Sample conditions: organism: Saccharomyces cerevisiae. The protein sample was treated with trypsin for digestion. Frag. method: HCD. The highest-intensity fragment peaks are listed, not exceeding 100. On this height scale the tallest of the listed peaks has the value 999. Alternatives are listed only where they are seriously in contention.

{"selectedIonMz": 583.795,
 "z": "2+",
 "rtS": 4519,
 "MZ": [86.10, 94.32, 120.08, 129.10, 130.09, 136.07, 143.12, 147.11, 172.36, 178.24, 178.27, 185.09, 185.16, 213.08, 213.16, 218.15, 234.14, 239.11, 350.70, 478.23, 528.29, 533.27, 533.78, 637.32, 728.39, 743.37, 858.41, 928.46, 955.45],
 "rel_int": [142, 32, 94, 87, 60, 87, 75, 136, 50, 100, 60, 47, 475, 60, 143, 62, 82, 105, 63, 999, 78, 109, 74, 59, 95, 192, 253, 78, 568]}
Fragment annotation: immonium L/I (86.10) | immonium F (120.08) | y1-H2O (129.10) | y1-NH3 (130.09) | y1 (147.11) | y2 (234.14) | b2 (239.11) | y4 (528.29) | y9²⁺ (533.27) | y8 (928.46)
Top hit: THDTALFFSK [99%]
Modified residues: none
Calculated mass: 1165.5768 Da
Share of listed intensity explained: 22%
Cleavages seen: 5 of 9
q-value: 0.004
Residues whose order the peaks leave open: D3-L6